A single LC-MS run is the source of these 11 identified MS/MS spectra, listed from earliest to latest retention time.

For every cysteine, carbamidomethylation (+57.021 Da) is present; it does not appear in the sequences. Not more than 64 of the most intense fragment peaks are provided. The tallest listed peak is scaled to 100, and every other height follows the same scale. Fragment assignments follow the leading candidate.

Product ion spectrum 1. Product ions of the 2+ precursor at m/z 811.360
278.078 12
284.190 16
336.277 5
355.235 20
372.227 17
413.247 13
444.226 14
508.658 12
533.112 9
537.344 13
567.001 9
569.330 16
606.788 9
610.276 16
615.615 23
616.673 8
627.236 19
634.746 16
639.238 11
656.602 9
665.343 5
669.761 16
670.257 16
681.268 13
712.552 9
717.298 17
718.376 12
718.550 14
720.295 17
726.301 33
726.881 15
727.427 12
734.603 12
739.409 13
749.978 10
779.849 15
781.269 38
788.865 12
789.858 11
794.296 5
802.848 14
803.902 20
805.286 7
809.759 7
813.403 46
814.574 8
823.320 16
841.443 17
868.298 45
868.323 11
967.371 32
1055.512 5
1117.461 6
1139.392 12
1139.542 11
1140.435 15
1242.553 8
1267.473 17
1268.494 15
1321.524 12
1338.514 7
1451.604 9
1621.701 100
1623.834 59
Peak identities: y6 at 781.269, y7 at 868.298, y8 at 967.371, y11 at 1267.473, y12 at 1338.514, y12++ at 669.761, y13 at 1451.604, y13++ at 726.301, b3 at 284.190, b4 at 355.235, b9 at 841.443, y13-H2O++ at 717.298, prec-NH3++ at 802.848, prec at 1621.701, y12++ iso1 at 670.257
Best candidate: AVLAQGDVSSDEDCR (90%)
Explained intensity: 37%; Order taken from the database: A1-V2, Q5-D7, S10-R15

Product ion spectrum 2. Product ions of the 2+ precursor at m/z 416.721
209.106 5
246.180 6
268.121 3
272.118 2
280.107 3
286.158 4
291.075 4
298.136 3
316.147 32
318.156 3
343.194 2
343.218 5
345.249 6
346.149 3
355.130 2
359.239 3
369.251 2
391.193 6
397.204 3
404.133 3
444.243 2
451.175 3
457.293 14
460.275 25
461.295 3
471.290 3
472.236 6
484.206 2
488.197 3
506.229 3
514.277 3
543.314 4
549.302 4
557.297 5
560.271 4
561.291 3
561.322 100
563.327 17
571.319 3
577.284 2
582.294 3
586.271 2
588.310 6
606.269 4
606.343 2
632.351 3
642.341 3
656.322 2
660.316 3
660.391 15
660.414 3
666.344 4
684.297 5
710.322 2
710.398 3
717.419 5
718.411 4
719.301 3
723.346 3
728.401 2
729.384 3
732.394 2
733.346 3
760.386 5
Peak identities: y2 at 246.180, y3 at 345.249, y4 at 460.275, y5 at 561.322, y6 at 660.391, b5 at 488.197, y5-H2O at 543.314, internal VTD-H2O at 298.136, internal VTD at 316.147
Best candidate: DGVTDVVK (99%)
Explained intensity: 49%; Order taken from the database: D1-G2, V7-K8

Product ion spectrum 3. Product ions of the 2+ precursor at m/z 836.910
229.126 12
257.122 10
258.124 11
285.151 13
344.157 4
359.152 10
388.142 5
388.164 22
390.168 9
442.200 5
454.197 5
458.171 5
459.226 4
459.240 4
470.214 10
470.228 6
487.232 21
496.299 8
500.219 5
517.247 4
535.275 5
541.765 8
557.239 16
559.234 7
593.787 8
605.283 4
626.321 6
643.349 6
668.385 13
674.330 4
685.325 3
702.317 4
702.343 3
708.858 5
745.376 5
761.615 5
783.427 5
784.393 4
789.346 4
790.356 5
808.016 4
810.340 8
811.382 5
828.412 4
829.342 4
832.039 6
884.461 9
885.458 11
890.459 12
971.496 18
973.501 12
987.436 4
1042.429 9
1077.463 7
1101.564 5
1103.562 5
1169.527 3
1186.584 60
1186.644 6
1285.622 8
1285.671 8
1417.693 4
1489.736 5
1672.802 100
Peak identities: y4 at 496.299, y6 at 668.385, y8 at 884.461, y9 at 971.496, y11 at 1186.584, y11++ at 593.787, y12 at 1285.671, y13++ at 708.858, b3 at 257.122, b4 at 388.164, b5 at 487.232, b7 at 702.317, b8 at 789.346, y10-NH3++ at 541.765, b5-NH3 at 470.214, b6-NH3 at 557.239, b10-H2O at 987.436, a3 at 229.126, a5 at 459.240, a7 at 674.330, prec at 1672.802
Best candidate: NAAMVSQSTDATHALR (90%)
Explained intensity: 57%; Order taken from the database: N1-A3, S6-Q7, T9-D10, A11-T12, H13-R16

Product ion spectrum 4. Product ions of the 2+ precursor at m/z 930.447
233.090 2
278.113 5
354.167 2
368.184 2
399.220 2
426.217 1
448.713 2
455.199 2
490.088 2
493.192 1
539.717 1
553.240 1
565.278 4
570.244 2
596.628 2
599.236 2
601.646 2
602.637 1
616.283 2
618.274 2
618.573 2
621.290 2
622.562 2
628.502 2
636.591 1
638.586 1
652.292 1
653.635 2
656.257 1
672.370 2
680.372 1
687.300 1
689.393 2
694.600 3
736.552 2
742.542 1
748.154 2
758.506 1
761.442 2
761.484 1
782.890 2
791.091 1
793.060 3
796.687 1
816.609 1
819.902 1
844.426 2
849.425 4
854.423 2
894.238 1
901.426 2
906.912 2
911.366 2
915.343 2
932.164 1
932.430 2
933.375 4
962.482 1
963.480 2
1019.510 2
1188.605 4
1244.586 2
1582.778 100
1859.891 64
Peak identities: y7 at 689.393, y10 at 962.482, y11 at 1019.510, y18 at 1582.778, b2 at 278.113, y7-NH3 at 672.370, y18-H2O++ at 782.890, prec at 1859.891
Best candidate: YNPPSGGPAGSDATSAIAAR (90%)
Explained intensity: 63%; Order taken from the database: Y1-N2, P3-A9, S11-A13, T14-R20

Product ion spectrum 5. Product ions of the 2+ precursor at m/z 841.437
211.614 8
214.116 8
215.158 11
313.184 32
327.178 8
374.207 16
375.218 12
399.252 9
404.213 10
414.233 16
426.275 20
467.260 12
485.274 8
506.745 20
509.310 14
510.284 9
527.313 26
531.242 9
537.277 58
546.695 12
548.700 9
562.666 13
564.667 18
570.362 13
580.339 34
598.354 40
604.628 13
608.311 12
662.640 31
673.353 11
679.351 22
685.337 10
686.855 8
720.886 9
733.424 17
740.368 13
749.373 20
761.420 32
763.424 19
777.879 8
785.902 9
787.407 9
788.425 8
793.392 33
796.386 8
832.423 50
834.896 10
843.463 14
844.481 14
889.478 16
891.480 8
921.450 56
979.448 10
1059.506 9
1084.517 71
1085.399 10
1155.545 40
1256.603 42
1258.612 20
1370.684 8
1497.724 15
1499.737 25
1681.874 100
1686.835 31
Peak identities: y4 at 537.277, y5 at 608.311, y6 at 679.351, y7 at 793.392, y8 at 921.450, y9 at 1084.517, y10 at 1155.545, y11 at 1256.603, y12++ at 685.337, y13 at 1497.724, y13++ at 749.373, b3 at 313.184, b4 at 426.275, b5 at 527.313, b6 at 598.354, b7 at 761.420, b8 at 889.478, y13-H2O++ at 740.368, b5-H2O at 509.310, b5-NH3 at 510.284, b6-H2O at 580.339, a6 at 570.362, a7 at 733.424, prec-H2O++ at 832.423, internal AQLT at 414.233
Best candidate: IAQLTAYQNAAYAQR (99%)
Explained intensity: 55%; Order taken from the database: I1-A2, Y12-R15

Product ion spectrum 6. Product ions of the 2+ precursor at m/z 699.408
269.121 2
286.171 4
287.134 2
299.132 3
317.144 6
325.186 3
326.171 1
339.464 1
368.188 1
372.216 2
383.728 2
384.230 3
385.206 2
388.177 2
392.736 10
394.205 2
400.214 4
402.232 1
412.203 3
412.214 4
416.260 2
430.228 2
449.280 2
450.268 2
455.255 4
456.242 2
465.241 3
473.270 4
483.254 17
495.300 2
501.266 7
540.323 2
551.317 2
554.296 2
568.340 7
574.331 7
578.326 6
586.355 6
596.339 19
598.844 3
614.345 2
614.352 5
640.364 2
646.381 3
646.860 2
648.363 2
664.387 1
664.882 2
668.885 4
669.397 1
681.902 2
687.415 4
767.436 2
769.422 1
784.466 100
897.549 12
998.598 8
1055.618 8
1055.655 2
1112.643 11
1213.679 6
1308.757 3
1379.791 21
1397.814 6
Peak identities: y4 at 416.260, y6 at 574.331, y7 at 687.415, y8 at 784.466, y8++ at 392.736, y9 at 897.549, y9++ at 449.280, y10 at 998.598, y11 at 1055.618, y12 at 1112.643, y13 at 1213.679, b3 at 286.171, b5 at 400.214, b6 at 501.266, b7 at 614.352, y7-H2O at 669.397, y8-NH3 at 767.436, y8-H2O++ at 383.728, y8-NH3++ at 384.230, y13-NH3++ at 598.844, y14-H2O at 1308.757, b4-H2O at 325.186, b6-H2O at 483.254, b7-H2O at 596.339, a6 at 473.270, a7 at 586.355, prec at 1397.814, internal TGGT at 317.144
Best candidate: ALTGGTLPLSAAVAR (99%)
Explained intensity: 72%; Order taken from the database: A1-L2, S10-A11, A12-R15

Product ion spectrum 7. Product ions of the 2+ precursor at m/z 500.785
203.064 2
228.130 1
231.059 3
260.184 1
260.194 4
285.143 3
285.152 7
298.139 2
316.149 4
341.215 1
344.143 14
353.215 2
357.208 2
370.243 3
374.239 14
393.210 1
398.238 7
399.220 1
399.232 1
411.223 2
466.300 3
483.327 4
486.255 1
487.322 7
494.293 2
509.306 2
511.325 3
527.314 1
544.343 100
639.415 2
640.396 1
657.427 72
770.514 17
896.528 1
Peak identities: y2 at 260.194, y3 at 374.239, y4 at 487.322, y5 at 544.343, y6 at 657.427, y7 at 770.514, b2 at 231.059, b3 at 344.143, y3-NH3 at 357.208, y5-NH3 at 527.314, y6-NH3 at 640.396, a2 at 203.064, a3 at 316.149, internal GIN at 285.152, internal INL at 341.215, internal LGIN at 398.238, internal DLLG at 399.220
Best candidate: DDLLGINLK (99%)
Explained intensity: 88%; Order taken from the database: L8-K9

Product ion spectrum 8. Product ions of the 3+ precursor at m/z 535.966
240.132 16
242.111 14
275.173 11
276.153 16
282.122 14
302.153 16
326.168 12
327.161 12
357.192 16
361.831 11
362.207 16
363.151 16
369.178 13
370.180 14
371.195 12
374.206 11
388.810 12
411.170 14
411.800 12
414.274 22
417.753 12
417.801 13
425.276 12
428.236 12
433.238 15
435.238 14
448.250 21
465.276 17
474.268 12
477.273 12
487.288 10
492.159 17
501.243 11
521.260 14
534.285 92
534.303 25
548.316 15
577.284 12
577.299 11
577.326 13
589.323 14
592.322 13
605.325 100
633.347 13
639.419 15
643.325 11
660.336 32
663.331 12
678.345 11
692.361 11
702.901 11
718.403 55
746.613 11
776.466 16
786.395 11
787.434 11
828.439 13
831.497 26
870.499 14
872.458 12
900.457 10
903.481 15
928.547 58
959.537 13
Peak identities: y3 at 275.173, y4 at 362.207, y5 at 433.238, y6 at 534.285, y7 at 605.325, y8 at 718.403, y9 at 831.497, y10 at 928.547, b6 at 577.299, b7 at 678.345, b7-H2O at 660.336, internal TPLL at 425.276
Best candidate: SAFGLTTPLLATASGAK (99%)
Explained intensity: 38%; Order taken from the database: S1-T6, G15-K17

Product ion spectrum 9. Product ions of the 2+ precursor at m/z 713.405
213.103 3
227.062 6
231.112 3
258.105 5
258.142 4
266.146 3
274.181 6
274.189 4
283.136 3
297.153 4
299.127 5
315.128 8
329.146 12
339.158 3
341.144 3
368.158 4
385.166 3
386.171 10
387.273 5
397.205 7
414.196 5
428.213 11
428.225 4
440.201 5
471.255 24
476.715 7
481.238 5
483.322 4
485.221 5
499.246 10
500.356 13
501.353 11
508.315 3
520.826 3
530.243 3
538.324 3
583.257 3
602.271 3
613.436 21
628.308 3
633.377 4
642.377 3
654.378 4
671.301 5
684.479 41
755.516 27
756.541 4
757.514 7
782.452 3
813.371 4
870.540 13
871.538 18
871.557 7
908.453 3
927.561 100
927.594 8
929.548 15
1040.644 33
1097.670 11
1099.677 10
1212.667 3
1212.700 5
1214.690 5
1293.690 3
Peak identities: y8 at 870.540, y9 at 927.561, y12++ at 642.377, b5 at 499.246, b8 at 782.452, b5-H2O at 481.238, a5 at 471.255, internal EQG at 315.128, internal VEQG at 414.196, internal AVEQ at 428.213
Best candidate: AAVEQGLIDLVAAR (90%)
Explained intensity: 31%; Order taken from the database: V3-Q5, D9-R14

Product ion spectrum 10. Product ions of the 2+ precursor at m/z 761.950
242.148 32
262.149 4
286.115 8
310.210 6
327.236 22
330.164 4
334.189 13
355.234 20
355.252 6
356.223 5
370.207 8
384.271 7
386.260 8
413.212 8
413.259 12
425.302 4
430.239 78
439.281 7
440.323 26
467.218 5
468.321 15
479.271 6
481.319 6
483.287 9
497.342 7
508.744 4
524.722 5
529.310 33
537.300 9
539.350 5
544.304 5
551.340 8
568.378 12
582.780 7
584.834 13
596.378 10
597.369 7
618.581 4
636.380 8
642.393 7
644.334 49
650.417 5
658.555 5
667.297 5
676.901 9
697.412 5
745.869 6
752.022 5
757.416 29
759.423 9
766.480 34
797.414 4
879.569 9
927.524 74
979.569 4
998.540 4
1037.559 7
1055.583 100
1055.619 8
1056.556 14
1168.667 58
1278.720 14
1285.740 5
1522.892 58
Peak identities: y2 at 262.149, y4 at 430.239, y5 at 529.310, y6 at 644.334, y7 at 757.416, y9 at 927.524, y11 at 1055.583, y12 at 1168.667, y12++ at 584.834, y14++ at 676.901, b3 at 242.148, b4 at 355.234, b5 at 468.321, b7 at 596.378, b9 at 766.480, b10 at 879.569, y4-NH3 at 413.212, y11-H2O at 1037.559, a4 at 327.236, a5 at 440.323, a7 at 568.378, prec at 1522.892
Best candidate: LGAILGAGLLDVPASR (99%)
Explained intensity: 71%; Order taken from the database: L1-G2, G6-A7, G8-L9, P13-A14, S15-R16

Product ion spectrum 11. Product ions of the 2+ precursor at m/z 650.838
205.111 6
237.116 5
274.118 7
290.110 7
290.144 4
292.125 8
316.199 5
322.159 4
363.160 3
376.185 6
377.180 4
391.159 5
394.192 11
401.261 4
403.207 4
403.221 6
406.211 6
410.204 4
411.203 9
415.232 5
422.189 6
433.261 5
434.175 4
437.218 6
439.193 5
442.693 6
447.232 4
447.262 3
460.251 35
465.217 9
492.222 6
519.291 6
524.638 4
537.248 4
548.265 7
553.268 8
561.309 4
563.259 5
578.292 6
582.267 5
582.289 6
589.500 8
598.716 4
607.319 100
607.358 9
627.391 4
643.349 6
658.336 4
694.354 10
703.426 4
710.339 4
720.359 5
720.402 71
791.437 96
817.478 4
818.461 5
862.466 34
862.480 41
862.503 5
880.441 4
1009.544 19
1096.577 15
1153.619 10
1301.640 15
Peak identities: y2 at 290.144, y4 at 460.251, y5 at 607.319, y6 at 720.402, y7 at 791.437, y8 at 862.480, y9 at 1009.544, y10 at 1096.577, b3 at 292.125, b4 at 439.193, b7 at 694.354, b3-H2O at 274.118, b5-H2O at 492.222, b6-H2O at 563.259, b9-H2O at 880.441, a4 at 411.203, internal SFAA at 377.180
Best candidate: FGSFAAIFGIDR (99%)
Explained intensity: 60%; Order taken from the database: F1-G2, G9-I10, D11-R12

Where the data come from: The sample is from Caulobacter vibrioides NA1000. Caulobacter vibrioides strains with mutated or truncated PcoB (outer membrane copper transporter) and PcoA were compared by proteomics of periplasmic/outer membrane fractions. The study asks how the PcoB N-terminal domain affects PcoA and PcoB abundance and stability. Conditions of this sample: strain: NA1000; medium: PYE. Proteins were subjected to digestion with trypsin. MS/MS acquired on timsTOF Pro.